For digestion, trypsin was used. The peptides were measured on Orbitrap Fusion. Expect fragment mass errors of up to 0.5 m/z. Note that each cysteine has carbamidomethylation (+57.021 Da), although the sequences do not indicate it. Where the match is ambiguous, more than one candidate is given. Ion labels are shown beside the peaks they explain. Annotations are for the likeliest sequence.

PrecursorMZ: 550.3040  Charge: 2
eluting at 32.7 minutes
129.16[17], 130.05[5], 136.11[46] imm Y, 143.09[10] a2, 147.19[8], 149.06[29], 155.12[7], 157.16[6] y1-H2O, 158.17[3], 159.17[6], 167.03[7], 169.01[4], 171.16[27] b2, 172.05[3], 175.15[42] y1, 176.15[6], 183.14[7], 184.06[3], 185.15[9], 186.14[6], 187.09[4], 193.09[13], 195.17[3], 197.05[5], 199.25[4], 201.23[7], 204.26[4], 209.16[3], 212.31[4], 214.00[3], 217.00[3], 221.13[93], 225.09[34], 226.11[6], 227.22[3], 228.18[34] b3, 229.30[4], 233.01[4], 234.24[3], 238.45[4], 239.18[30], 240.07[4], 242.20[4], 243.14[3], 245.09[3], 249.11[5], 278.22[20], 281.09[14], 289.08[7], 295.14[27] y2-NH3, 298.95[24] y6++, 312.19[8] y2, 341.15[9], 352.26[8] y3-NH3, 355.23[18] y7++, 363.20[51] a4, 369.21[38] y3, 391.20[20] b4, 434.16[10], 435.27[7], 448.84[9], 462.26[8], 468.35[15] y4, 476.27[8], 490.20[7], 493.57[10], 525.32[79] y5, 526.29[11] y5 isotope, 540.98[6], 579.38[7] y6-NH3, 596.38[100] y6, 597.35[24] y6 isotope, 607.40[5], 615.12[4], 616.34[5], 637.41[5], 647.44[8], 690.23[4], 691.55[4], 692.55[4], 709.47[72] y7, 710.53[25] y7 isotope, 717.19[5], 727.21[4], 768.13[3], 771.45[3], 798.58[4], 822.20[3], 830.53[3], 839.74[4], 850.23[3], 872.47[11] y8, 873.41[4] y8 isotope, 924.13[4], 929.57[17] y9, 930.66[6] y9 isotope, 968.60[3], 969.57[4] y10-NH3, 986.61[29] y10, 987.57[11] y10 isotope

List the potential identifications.
LGGYLAGVGHR
Confidence in the match: high, 99%

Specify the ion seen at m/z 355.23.
It is y7++ at m/z 355.23: the last 7 residues (LAGVGHR), charge 2+.

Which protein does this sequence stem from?
SAM-dependent methyltransferase (MSMEG_3430, A0QXU6), residues 62 to 72.